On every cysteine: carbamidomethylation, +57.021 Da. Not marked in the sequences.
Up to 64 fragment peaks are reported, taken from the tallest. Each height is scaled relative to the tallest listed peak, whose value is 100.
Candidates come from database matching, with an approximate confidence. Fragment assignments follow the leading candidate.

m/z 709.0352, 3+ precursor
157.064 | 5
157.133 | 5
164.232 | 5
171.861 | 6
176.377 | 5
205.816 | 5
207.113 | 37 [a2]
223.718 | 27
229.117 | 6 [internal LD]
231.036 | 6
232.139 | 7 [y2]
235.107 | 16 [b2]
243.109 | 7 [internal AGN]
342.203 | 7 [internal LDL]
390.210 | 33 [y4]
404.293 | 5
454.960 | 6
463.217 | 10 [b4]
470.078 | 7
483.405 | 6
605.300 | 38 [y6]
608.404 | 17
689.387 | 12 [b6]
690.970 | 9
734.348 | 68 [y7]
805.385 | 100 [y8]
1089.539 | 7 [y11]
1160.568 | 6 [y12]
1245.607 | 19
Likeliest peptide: YALDLLLYAGNLAESQGTGR [99%]
Mass error: -0.6 ppm; Backbone bonds with an ion: 10 of 19; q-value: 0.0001

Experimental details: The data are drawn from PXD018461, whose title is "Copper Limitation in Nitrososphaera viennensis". Source species: Nitrososphaera viennensis EN76. Digestion was done with trypsin. Spectrometer: Q Exactive Plus. Fragment peaks have been charge-reduced to 1+ wherever their charge could be determined.